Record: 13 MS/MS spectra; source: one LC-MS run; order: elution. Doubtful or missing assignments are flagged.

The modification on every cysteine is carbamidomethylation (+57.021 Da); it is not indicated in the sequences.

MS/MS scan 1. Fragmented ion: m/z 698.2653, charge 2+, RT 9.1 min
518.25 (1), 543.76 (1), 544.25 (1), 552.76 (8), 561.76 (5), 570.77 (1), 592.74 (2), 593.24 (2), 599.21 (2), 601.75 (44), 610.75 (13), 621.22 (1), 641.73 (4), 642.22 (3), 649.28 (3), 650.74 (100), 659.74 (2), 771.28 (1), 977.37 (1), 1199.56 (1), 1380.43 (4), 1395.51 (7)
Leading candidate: SRSGSS(ph)PEVDS(ph)K (prob. 20%); else S(ph)RSGSSPEVDS(ph)K (prob. 15%); else SRS(ph)GSSPEVDS(ph)K (prob. 10%); else SRSGS(ph)SPEVDS(ph)K (prob. 5%)
Neutral mass: 1394.516 Da
Interpreted peaks, taking the likeliest candidate: b6-H3PO4 544.25, b6 642.22, precursor-H3PO4^2+ 649.28, precursor 1395.51

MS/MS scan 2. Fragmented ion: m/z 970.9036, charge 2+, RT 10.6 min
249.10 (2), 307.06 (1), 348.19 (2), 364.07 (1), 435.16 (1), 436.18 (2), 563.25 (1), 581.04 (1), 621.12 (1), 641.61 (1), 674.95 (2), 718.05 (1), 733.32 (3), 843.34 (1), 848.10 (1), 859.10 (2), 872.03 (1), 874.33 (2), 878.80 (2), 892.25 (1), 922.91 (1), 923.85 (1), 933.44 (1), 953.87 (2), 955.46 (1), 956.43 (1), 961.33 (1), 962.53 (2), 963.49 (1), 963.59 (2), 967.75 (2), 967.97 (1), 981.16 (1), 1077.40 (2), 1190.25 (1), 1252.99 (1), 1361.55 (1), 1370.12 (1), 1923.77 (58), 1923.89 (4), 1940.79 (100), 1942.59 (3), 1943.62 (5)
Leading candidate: QHGEQLGGGGSGGGGY(ph)NNSK (prob. 40%); else QHGEQLGGGGS(ph)GGGGYNNSK (prob. 15%)
Neutral mass: 1939.793 Da
Interpreted peaks, taking the likeliest candidate: b2-NH3 249.10, y3 348.19, b4-NH3 435.16, b7-NH3 733.32, y11 1077.40, y15 1361.55, precursor 1940.79

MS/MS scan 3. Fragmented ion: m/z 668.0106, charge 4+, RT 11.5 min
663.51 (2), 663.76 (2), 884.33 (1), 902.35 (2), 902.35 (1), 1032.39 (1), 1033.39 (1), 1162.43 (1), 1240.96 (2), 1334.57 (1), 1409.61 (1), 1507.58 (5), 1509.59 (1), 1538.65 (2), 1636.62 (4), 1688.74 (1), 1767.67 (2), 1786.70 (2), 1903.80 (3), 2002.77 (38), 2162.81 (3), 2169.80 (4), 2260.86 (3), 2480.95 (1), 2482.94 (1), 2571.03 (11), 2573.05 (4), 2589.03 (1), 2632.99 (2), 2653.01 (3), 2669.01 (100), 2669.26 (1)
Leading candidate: STSSHGTDEMES(ph)SSYRDRS(ph)PHR (prob. 20%); else STSSHGTDEMESSSY(ph)RDRS(ph)PHR (prob. 20%); else STSSHGTDEMESS(ph)SYRDRS(ph)PHR (prob. 15%); else STSSHGTDEMESSS(ph)YRDRS(ph)PHR (prob. 10%)
Neutral mass: 2668.013 Da
Interpreted peaks, taking the likeliest candidate: precursor-H2O^4+ 663.51, precursor-H2O^4+ iso1 663.76, y13^2+ 884.33, b9 902.35, b10 1033.39, b11 1162.43, y20^2+ 1240.96, y11-H3PO4 1409.61, y11 1507.58, y12-H3PO4 1538.65, y12 1636.62, y13 1767.67, b19-H3PO4 2162.81, y17 2169.80, precursor 2669.01

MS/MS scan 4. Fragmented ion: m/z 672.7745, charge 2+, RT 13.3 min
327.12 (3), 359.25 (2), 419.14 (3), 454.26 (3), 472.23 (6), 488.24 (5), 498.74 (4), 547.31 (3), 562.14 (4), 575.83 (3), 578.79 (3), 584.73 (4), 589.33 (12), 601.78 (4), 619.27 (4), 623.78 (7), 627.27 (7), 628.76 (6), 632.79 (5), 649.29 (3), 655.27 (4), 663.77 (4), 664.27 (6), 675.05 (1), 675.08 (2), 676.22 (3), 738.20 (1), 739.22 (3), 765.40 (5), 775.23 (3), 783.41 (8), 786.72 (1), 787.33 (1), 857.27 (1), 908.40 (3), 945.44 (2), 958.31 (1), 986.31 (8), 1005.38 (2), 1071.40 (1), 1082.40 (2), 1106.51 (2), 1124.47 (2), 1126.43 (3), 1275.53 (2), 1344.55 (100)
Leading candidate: AS(ph)YCGHTEIAR (prob. 65%); else ASY(ph)CGHTEIAR (prob. 35%)
Neutral mass: 1343.534 Da
Interpreted peaks, taking the likeliest candidate: y8^2+ 472.23, b4 562.14, y5 589.33, precursor-H3PO4^2+ 623.78, precursor-H2O^2+ 663.77, precursor-NH3^2+ 664.27, b6-H2O 738.20, y7-H2O 765.40, y7 783.41, b7 857.27, a8 958.31, b8 986.31, y9 1106.51, precursor 1344.55

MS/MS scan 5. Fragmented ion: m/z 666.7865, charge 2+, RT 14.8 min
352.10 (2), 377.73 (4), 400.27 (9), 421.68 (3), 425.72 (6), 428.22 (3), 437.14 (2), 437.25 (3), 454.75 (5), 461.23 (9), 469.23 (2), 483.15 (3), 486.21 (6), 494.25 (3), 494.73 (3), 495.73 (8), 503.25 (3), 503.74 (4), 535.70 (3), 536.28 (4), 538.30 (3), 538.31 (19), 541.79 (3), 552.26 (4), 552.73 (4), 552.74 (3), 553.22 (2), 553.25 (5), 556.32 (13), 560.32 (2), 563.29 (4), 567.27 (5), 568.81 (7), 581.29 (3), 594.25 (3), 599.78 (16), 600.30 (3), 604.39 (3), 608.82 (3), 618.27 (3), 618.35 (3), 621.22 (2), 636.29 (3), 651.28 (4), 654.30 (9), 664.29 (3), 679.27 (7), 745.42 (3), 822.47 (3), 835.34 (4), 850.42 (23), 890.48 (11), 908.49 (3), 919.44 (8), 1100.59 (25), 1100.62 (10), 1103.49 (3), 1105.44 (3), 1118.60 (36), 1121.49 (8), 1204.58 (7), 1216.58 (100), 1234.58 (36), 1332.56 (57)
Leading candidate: LDS(ph)SPVSS(ph)PRK (prob. 70%); else LDSS(ph)PVSS(ph)PRK (prob. 25%)
Neutral mass: 1331.558 Da
Interpreted peaks, taking the likeliest candidate: y3 400.27, y7^2+ 425.72, y8^2+ 469.23, b4 483.15, y9-H3PO4^2+ 503.74, y9^2+ 552.73, y5-H3PO4 556.32, y4 567.27, b6-H3PO4 581.29, y5-H2O 636.29, a6 651.28, y5 654.30, b6 679.27, b8-H3PO4 835.34, y7 850.42, y8-H2O 919.44, y10-H3PO4 1121.49, precursor 1332.56

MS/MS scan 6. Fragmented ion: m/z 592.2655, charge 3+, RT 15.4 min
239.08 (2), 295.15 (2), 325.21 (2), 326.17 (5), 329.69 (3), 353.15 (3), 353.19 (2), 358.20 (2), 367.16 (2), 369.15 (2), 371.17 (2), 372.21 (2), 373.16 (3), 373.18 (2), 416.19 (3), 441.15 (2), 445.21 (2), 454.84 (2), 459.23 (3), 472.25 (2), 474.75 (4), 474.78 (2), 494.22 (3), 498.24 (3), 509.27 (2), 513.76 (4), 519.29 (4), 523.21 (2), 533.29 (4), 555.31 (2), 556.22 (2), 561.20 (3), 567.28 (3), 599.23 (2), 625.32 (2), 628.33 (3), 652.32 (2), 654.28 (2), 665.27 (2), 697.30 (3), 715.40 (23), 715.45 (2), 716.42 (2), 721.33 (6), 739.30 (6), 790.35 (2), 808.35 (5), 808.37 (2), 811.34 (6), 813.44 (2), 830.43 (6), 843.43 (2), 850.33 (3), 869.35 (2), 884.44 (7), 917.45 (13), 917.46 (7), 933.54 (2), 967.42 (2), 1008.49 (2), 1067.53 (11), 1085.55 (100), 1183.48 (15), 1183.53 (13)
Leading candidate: AHSPAEGASVESSS(ph)PGPK (prob. 45%); else AHSPAEGASVESS(ph)SPGPK (prob. 10%); else AHSPAEGASVES(ph)SSPGPK (prob. 5%)
Neutral mass: 1773.775 Da
Interpreted peaks, taking the likeliest candidate: b10-H2O^2+ 445.21, b8 721.33, y7 739.30, b9-H2O 790.35, b9 808.35, y8-H2O 850.33, y9 967.42

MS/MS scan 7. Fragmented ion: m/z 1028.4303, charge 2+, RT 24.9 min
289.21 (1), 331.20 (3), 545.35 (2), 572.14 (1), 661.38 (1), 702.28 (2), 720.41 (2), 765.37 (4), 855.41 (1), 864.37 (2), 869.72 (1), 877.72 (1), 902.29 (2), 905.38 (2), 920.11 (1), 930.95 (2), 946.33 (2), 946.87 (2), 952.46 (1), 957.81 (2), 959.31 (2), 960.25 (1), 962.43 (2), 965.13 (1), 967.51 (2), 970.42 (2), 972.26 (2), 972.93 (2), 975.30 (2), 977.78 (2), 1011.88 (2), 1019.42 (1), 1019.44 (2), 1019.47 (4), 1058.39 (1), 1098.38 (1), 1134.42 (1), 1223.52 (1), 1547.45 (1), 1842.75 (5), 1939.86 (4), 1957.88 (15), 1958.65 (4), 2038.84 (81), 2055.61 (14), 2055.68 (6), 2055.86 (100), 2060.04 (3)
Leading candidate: QTETEMLY(ph)GSAPRT(ph)PSK (prob. 35%); else QT(ph)ETEMLYGSAPRT(ph)PSK (prob. 10%); else QTET(ph)EMLYGSAPRT(ph)PSK (prob. 10%)
Neutral mass: 2054.846 Da
Interpreted peaks, taking the likeliest candidate: y3 331.20, b6-H2O 702.28, y6 765.37, y15-NH3^2+ 905.38, b16-NH3^2+ 946.87, y9-H2O 962.43, precursor-H2O^2+ 1019.42, b8-H2O 1058.39, precursor 2055.86

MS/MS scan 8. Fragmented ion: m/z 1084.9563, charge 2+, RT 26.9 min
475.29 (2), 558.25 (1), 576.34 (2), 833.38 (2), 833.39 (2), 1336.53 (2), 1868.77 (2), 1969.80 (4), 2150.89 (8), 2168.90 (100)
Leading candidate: AQTQEFQGSEDY(ph)ETALSGK (prob. 65%); else AQTQEFQGS(ph)EDYETALSGK (prob. 20%)
Neutral mass: 2167.898 Da
Interpreted peaks, taking the likeliest candidate: y5 475.29, b5 558.25, y6 576.34, b7 833.38, y12 1336.53, y16 1868.77, y17 1969.80, precursor 2168.90

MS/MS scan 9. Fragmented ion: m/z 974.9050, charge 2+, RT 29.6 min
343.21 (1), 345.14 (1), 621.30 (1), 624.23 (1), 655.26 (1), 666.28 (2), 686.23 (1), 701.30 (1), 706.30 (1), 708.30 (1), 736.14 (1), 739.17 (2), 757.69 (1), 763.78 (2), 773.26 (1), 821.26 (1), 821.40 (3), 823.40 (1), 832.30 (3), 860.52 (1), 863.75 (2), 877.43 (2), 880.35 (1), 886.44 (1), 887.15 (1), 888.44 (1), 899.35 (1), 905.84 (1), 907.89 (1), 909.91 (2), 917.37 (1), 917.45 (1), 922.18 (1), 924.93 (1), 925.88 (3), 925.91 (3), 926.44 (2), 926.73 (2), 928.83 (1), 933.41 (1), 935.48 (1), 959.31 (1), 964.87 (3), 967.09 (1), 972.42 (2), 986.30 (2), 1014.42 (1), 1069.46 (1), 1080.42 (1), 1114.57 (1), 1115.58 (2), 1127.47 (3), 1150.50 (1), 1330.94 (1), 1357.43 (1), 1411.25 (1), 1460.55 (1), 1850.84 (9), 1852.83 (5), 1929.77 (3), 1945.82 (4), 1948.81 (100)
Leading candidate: RSVSGS(ph)PES(ph)DELQELR (prob. 40%); else RSVS(ph)GSPES(ph)DELQELR (prob. 15%)
Neutral mass: 1947.795 Da
Interpreted peaks, taking the likeliest candidate: b3 343.21, b8 880.35, precursor-H3PO4^2+ 925.91, y8 1069.46, precursor 1948.81

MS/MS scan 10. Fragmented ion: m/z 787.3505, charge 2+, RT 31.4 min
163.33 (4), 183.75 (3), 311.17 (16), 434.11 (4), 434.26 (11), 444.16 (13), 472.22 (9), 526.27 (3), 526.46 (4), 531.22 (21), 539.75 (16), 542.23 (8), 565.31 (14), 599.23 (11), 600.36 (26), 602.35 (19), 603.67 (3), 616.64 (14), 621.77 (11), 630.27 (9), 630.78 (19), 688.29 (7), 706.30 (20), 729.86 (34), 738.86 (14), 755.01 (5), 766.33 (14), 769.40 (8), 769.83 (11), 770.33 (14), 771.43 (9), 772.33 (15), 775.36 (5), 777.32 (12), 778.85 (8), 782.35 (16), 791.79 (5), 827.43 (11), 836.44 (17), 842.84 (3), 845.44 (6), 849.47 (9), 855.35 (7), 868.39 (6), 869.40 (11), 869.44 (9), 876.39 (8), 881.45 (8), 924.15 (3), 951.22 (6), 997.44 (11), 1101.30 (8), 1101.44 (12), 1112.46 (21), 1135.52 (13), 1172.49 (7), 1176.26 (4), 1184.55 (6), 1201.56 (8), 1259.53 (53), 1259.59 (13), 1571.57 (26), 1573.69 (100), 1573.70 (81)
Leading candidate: GSGIFDEST(ph)PVQTR (prob. 40%); else GSGIFDES(ph)TPVQTR (prob. 30%); else GSGIFDESTPVQT(ph)R (prob. 15%)
Neutral mass: 1572.686 Da
Interpreted peaks, taking the likeliest candidate: y10^2+ 630.27, b7-H2O 688.29, b7 706.30, y7 868.39, y9 1112.46, y10 1259.53, precursor 1573.69

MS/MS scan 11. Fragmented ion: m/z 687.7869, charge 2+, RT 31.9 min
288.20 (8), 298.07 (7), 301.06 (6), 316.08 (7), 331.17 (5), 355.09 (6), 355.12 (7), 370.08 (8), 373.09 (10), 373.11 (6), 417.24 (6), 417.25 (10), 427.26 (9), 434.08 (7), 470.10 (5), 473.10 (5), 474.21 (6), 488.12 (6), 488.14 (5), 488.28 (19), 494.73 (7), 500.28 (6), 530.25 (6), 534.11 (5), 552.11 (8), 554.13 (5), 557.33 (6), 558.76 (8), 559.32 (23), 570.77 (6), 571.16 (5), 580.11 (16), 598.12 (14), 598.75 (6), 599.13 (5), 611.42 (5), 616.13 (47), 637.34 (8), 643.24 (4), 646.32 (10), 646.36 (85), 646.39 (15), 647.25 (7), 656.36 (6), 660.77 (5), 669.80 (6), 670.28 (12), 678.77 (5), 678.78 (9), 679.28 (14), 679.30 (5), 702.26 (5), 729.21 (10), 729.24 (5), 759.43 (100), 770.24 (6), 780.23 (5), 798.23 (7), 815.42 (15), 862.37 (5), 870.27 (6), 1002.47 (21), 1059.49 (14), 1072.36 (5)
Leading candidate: GLCTGCS(ph)RLDR (prob. 35%); else GLCT(ph)GCSRLDR (prob. 25%)
Neutral mass: 1373.559 Da
Interpreted peaks, taking the likeliest candidate: y4 559.32, precursor-H2O^2+ 678.78, precursor-NH3^2+ 679.28, b7-H2O 798.23

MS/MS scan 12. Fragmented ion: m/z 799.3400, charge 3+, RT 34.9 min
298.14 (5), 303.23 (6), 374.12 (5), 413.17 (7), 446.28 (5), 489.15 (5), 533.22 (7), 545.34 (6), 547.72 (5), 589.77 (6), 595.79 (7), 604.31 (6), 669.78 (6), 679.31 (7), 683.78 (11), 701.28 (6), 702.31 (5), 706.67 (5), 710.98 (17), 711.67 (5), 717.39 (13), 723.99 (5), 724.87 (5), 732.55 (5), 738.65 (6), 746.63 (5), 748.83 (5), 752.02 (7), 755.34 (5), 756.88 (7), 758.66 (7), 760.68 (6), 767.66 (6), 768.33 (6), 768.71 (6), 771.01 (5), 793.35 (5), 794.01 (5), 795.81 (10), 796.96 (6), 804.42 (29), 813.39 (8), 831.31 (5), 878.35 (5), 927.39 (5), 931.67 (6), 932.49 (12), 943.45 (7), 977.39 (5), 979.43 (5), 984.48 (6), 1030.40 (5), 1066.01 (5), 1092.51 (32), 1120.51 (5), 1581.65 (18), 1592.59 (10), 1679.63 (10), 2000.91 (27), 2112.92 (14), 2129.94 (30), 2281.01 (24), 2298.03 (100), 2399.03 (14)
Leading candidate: S(ph)VEDDEEGHLICQSGDVLSAR (prob. 99%)
Chemical formula: C93H151N28O42PS
Calculated mass: 2394.9999 Da
Bonds covered: 10 of 20
Neutral mass: 2394.998 Da
Interpreted peaks: b3-H3PO4 298.14, internal DEE 374.12, b4-H3PO4 413.17, y4 446.28, y5 545.34, b12-H3PO4^2+ 683.78, y7 717.39, y14^2+ 756.88, precursor-H2O^3+ 793.35, y8 804.42, b14-H2O^2+ 831.31, y9 932.49, y17^2+ 943.45, y10 1092.51, b14-H3PO4 1581.65, b13 1592.59, b14 1679.63, y18 2000.91, y19-NH3 2112.92, y19 2129.94

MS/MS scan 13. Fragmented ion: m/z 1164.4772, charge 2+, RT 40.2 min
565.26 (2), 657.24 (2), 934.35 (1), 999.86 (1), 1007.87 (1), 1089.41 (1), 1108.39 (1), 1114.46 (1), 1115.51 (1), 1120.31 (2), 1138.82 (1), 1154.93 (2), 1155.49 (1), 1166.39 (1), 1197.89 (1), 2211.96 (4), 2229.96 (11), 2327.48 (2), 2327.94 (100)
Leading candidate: LSLFSDGDSS(ph)ESEDTLSSSER (prob. 20%); else LSLFSDGDS(ph)SESEDTLSSSER (prob. 15%); else LSLFS(ph)DGDSSESEDTLSSSER (prob. 15%); else LSLFSDGDSSES(ph)EDTLSSSER (prob. 5%)
Neutral mass: 2326.940 Da
Interpreted peaks, taking the likeliest candidate: y5 565.26, y17^2+ 934.35, y18^2+ 1007.87, b10 1089.41, precursor-H2O^2+ 1155.49, precursor 2327.94

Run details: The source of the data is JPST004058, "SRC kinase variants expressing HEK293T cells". Sample species: Homo sapiens. Conditions of this sample: strain: HEK293T; material: cell lysate; extract: TiO2 phosphopeptide enrichment. Digestion was done with trypsin.